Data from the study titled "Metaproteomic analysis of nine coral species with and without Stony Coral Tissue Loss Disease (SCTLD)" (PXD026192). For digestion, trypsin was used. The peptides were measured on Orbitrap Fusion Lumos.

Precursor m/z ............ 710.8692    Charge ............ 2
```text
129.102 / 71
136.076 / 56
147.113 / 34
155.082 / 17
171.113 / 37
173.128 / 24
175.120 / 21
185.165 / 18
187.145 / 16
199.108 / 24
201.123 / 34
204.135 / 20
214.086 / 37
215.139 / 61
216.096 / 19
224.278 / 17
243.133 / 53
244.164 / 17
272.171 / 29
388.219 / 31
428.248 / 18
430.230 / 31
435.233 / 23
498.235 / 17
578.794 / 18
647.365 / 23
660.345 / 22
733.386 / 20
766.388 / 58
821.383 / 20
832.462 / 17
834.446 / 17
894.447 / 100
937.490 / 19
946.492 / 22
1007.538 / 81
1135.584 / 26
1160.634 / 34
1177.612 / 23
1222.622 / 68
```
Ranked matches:
- TPSQLQSM(ox)IFPR | 99%
Mods: oxidation on M8
Monoisotopic mass: 1419.7180 Da
Mass error: +4.1 ppm
Matched intensity: 36%
Neutral mass: 1419.724 Da
Residues the ladder does not order: S7-F10
Annotation: 171.113 [a2]; 175.120 [y1]; 199.108 [b2]; 272.171 [y2]; 660.345 [y11^2]; 766.388 [y6]; 894.447 [y7]; 1007.538 [y8]; 1135.584 [y9]; 1222.622 [y10]